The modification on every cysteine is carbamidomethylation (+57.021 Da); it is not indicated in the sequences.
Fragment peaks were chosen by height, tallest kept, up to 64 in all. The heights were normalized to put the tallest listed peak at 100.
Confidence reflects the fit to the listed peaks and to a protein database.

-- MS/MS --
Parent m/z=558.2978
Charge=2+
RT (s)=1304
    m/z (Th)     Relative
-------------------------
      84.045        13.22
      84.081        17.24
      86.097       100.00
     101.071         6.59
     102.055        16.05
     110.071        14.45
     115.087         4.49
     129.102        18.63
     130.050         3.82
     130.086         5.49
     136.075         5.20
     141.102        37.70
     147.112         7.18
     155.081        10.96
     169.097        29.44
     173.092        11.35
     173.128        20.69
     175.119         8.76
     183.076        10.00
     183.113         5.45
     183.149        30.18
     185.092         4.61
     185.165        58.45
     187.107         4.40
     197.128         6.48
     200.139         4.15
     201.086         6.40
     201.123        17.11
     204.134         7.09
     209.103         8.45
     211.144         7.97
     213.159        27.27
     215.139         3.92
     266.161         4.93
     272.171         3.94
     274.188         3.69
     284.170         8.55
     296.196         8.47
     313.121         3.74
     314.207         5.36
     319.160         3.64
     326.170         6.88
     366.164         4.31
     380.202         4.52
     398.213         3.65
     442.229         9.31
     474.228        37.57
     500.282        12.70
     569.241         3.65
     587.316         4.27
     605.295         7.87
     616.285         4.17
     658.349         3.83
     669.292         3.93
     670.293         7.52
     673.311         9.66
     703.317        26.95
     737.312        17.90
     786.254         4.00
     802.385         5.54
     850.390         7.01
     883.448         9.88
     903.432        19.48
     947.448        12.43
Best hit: IVTVSSMNHK (confidence 0.99)
Mods: none
Formula: C47H82N14O15S
Theoretical neutral mass: 1114.5805 Da
Precursor mass error: +0.5 ppm
Matched intensity: 42%
Bond coverage: 7 of 9
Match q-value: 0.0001
Source protein: Zgc:64106 (zgc:64106, A0A671U413)
Taxon: Sparus aurata
Neutral mass: 1114.581 Da
Residues the ladder does not order: I1-V2, S6-M7
Assigned peaks: Imm-K-NH3 (84.081); Imm-L/I (86.097); Imm-H (110.071); y1-H2O+ (129.102); y1-NH3+ (130.086); y1+ (147.112); a2+ (185.165); b2+ (213.159); y2-H2O+ (266.161); y2+ (284.170); b3-H2O+ (296.196); b3+ (314.207); y3-H2O+ (380.202); y3+ (398.213); y5+ (616.285); y6+ (703.317); y7+ (802.385); y8+ (903.432)

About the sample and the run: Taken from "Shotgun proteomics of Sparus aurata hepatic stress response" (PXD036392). The sample originates from Sparus aurata. Conditions of this sample: material: liver; trial: net handling; time: 45 days. Digested with trypsin. These spectra were measured on Q Exactive.